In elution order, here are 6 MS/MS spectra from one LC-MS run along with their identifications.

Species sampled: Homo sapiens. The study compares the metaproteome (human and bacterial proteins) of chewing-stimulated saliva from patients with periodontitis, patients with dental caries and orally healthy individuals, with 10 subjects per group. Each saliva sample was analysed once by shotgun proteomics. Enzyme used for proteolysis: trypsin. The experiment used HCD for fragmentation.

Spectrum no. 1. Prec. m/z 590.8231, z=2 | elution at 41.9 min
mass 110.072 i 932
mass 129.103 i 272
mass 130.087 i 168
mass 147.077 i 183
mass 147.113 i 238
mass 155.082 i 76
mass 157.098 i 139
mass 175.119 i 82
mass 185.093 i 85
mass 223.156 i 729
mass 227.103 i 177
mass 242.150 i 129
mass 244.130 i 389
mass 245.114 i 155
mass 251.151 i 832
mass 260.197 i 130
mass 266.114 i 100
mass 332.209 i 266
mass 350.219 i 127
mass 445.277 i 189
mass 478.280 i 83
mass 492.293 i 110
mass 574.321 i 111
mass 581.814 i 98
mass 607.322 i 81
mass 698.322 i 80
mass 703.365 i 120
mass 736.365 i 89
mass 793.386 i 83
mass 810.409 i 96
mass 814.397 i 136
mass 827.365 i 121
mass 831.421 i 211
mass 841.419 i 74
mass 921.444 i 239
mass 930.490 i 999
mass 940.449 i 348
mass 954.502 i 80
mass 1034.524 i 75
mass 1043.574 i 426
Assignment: HLVQQ[+0.9840]EGQLK [0.99]
Observed mass: 1179.632 Da
Peak labels: 110.072 (imm. H) | 129.103 (y1-H2O) | 130.087 (y1-NH3) | 147.113 (y1) | 223.156 (a2) | 242.150 (int. QL) | 251.151 (b2) | 260.197 (y2) | 332.209 (b3-H2O) | 350.219 (b3) | 445.277 (y4) | 478.280 (b4) | 574.321 (y5) | 581.814 (precursor-H2O++) | 607.322 (b5) | 703.365 (y6) | 736.365 (b6) | 793.386 (b7) | 814.397 (y7-NH3) | 831.421 (y7) | 921.444 (b8) | 930.490 (y8) | 1034.524 (b9) | 1043.574 (y9)

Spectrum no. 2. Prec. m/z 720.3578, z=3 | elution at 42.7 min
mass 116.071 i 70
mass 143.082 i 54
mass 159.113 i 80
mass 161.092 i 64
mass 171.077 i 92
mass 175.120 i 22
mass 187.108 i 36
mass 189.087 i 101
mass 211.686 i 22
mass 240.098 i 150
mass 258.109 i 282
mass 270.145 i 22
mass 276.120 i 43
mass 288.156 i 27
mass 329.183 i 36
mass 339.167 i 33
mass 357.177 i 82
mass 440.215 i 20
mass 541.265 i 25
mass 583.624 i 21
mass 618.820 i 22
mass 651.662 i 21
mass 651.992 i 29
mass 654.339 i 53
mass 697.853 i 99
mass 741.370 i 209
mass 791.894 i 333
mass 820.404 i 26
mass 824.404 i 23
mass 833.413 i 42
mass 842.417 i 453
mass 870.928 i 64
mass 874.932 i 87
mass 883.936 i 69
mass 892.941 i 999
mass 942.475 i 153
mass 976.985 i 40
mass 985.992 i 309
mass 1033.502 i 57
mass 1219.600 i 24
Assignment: STSVTTTSSASVTTTSNASGRR [0.90]
Observed mass: 2158.052 Da
Peak labels: 159.113 (int. SV-CO) | 161.092 (a2) | 171.077 (b2-H2O) | 175.120 (y1) | 187.108 (int. SV) | 189.087 (b2) | 258.109 (b3-H2O) | 270.145 (int. TSV-H2O) | 276.120 (b3) | 288.156 (int. TSV) | 357.177 (b4-H2O) | 618.820 (y12++) | 654.339 (y13++) | 697.853 (y14++) | 741.370 (y15++) | 791.894 (y16++) | 833.413 (y17-H2O++) | 842.417 (y17++) | 883.936 (y18-H2O++) | 892.941 (y18++) | 942.475 (y19++) | 976.985 (y20-H2O++) | 985.992 (y20++) | 1033.502 (y10-NH3) | 1219.600 (y12-NH3)

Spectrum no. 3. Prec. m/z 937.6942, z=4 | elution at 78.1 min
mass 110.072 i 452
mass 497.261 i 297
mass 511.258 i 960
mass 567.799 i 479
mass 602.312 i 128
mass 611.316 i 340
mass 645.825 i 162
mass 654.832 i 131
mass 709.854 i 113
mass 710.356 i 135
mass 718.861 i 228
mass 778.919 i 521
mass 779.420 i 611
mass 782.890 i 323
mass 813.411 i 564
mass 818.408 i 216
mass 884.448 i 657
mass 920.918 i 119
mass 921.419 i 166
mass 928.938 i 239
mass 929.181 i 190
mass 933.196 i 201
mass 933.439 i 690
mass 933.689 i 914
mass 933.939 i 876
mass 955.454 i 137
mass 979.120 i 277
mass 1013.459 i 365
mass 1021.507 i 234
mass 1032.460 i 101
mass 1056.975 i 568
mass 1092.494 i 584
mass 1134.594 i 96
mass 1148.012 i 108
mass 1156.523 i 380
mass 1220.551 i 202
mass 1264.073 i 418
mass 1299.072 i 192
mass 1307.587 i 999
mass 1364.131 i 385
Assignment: RLLEGEDAHLSSQQASGQSYSSREVFTSSSSSSSR [0.90]
Observed mass: 3746.748 Da
Peak labels: 110.072 (imm. H) | 511.258 (b9++) | 567.799 (b10++) | 602.312 (b11-H2O++) | 611.316 (b11++) | 645.825 (b12-H2O++) | 654.832 (b12++) | 709.854 (b13-H2O++) | 710.356 (b13-H2O++ isotope) | 718.861 (b13++) | 782.890 (b14++) | 813.411 (b7) | 818.408 (b15++) | 884.448 (b8) | 920.918 (y17++) | 921.419 (y17++ isotope) | 933.196 (precursor-H2O++++) | 933.439 (precursor-NH3++++) | 933.689 (precursor-NH3++++ isotope) | 933.939 (precursor-NH3++++ 2nd isotope) | 979.120 (y28+++) | 1013.459 (y19++) | 1021.507 (b9) | 1032.460 (y10) | 1056.975 (y20++) | 1092.494 (y21++) | 1134.594 (b10) | 1148.012 (y22-NH3++) | 1156.523 (y22++) | 1220.551 (y23++) | 1264.073 (y24++) | 1299.072 (y25-NH3++) | 1307.587 (y25++) | 1364.131 (y26++)

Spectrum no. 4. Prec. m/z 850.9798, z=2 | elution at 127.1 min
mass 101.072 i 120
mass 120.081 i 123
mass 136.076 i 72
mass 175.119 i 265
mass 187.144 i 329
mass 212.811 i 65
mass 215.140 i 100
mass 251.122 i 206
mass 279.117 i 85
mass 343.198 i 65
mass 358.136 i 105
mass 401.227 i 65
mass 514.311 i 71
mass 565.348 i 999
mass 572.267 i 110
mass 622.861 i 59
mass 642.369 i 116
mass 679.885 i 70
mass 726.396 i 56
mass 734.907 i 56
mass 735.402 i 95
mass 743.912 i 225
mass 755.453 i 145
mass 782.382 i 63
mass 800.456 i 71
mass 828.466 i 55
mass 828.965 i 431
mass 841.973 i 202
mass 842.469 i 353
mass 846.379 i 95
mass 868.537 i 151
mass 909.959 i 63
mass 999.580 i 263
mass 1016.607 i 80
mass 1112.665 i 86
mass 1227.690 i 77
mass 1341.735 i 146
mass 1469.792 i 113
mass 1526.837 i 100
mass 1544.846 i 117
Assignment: TIQNDIMLLQLSRR [0.99]
Observed mass: 1699.945 Da
Peak labels: 101.072 (imm. Q) | 175.119 (y1) | 187.144 (a2) | 215.140 (b2) | 343.198 (b3) | 358.136 (int. QND) | 401.227 (y3-NH3) | 514.311 (y4-NH3) | 565.348 (y9++) | 572.267 (b5) | 622.861 (y10++) | 642.369 (y5-NH3) | 679.885 (y11++) | 734.907 (y12-H2O++) | 735.402 (y12-NH3++) | 743.912 (y12++) | 755.453 (y6-NH3) | 800.456 (y13++) | 841.973 (precursor-H2O++) | 842.469 (precursor-NH3++) | 868.537 (y7-NH3) | 999.580 (y8-NH3) | 1016.607 (y8) | 1112.665 (y9-NH3) | 1227.690 (y10-NH3) | 1341.735 (y11-NH3) | 1469.792 (y12-NH3) | 1526.837 (b13)

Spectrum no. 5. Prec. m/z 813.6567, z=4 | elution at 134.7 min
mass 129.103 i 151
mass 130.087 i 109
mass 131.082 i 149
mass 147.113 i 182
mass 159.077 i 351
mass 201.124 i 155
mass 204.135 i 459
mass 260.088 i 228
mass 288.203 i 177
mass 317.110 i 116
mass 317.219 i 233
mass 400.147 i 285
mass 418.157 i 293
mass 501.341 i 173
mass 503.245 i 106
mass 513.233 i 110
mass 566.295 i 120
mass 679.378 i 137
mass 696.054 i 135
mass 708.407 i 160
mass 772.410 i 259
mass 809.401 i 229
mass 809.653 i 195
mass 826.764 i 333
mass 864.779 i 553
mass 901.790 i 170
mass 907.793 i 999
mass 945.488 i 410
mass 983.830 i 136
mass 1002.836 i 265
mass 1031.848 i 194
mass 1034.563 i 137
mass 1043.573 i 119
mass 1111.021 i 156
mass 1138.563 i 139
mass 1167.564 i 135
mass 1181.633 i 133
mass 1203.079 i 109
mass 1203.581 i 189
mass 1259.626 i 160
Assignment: TGSGDIENYNDATQVRDC[+57.0215]RLSGLLDLALGK [0.90]
Observed mass: 3250.598 Da
Peak labels: 129.103 (y1-H2O) | 130.087 (y1-NH3) | 131.082 (a2) | 147.113 (y1) | 159.077 (b2) | 201.124 (int. LS) | 204.135 (y2) | 260.088 (int. SGD) | 317.110 (int. GSGD) | 317.219 (y3) | 400.147 (b5-H2O) | 418.157 (b5) | 501.341 (y5) | 513.233 (b6-H2O) | 696.054 (y19+++) | 708.407 (y13++) | 772.410 (y21+++) | 809.401 (precursor-NH3++++) | 809.653 (precursor-NH3++++ isotope) | 826.764 (y22+++) | 864.779 (y23+++) | 907.793 (y24+++) | 945.488 (y25+++) | 983.830 (y26+++) | 1002.836 (y27+++) | 1031.848 (y28+++) | 1034.563 (y19-H2O++) | 1043.573 (y19++)

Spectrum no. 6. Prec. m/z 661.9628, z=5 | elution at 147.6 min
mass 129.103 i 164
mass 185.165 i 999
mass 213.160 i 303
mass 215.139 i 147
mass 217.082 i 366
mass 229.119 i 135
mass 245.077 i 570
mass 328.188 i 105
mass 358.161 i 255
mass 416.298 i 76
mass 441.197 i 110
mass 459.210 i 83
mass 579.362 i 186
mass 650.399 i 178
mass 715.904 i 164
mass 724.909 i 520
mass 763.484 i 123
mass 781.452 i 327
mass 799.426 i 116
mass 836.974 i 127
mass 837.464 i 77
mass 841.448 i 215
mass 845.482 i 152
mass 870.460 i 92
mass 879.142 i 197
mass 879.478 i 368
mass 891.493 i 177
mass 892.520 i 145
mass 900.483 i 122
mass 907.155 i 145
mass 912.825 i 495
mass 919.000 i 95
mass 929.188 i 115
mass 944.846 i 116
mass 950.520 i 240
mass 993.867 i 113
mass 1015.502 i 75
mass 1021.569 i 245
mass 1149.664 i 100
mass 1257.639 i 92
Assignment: VLDELTLARTDLEM[+15.9949]QIEGLKEELAYLRK [0.99]
Observed mass: 3304.778 Da
Peak labels: 129.103 (y1-H2O) | 185.165 (a2) | 213.160 (b2) | 215.139 (int. LT) | 217.082 (int. TD) | 229.119 (int. LD) | 245.077 (int. DE) | 328.188 (b3) | 358.161 (int. LDE) | 416.298 (y3) | 459.210 (int. DELT) | 579.362 (y4) | 650.399 (y5) | 715.904 (y12-H2O++) | 724.909 (y12++) | 763.484 (y6) | 781.452 (y13++) | 836.974 (y14-NH3++) | 841.448 (y21+++) | 845.482 (y14++) | 879.142 (y22+++) | 879.478 (y22+++ isotope) | 892.520 (y7) | 912.825 (y23+++) | 919.000 (y15++) | 950.520 (y24+++) | 1021.569 (y8) | 1149.664 (y9)